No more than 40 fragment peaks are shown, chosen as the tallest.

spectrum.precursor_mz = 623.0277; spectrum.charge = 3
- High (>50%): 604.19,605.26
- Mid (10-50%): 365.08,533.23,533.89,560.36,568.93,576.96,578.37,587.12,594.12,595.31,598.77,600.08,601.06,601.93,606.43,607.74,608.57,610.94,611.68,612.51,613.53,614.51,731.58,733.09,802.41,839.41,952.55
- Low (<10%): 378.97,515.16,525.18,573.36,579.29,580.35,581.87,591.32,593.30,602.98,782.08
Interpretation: (cam)-VNINDIILIALNTDLR (0.35); alternatively anything else (0.65)
Assigned peaks: 515.16 y9++, 568.93 b10++, 595.31 b5-H2O, 613.53 b5, 731.58 y6, 733.09 b13++, 802.41 y7, 839.41 b7, 952.55 b8

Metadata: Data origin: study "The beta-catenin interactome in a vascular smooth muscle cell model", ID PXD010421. Species sampled: Rattus norvegicus. The sample: strain: A10 (ATCC CRL-1476); material: aortic vascular smooth muscle cells; medium: high glucose DMEM with 10% fetal bovine serum; treatment: anti-beta-catenin antibody pull-down; extract: immunoprecipitate eluate. Proteolysis: trypsin. Precursors were fragmented using CID; instrument: LTQ Orbitrap Elite. Low-resolution MS/MS; allow 0.5 m/z on fragment masses.